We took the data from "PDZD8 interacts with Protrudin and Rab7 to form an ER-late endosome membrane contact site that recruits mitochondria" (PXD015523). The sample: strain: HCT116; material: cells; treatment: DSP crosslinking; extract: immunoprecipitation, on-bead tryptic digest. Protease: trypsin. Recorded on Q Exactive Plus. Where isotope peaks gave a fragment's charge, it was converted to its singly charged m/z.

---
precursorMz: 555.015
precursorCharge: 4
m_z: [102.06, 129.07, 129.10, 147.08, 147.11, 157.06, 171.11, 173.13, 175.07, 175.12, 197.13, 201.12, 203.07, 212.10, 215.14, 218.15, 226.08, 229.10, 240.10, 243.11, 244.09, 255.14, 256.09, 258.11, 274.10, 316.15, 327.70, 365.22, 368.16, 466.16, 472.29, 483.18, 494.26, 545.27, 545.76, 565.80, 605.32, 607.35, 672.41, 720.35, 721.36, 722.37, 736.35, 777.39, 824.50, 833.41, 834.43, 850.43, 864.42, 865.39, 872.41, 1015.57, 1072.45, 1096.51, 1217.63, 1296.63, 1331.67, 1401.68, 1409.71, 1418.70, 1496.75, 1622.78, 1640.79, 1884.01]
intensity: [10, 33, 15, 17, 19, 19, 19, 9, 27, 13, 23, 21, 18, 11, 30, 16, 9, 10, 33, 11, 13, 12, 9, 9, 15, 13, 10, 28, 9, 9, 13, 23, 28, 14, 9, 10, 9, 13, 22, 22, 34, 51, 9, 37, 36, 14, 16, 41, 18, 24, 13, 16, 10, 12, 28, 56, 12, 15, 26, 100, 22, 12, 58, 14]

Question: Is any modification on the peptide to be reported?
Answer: No, there is none to report.

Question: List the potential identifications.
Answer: SDLSSSSGSLSLSHGSSSLEHR
Estimated probability: 99%

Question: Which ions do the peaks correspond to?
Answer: 175.12 y_1, 872.41 y_8, 1096.51 y_10, 1296.63 y_12, 1409.71 y_13, 1496.75 y_14, 777.39 y_15²⁺, 1640.79 y_16, 864.42 y_17²⁺, 203.07 b_2, 316.15 b_3, 1622.78 y_16-H2O, 175.07 a_2, 102.06 imm. E

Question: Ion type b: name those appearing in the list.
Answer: b2 and b3.

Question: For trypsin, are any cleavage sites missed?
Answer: It has none.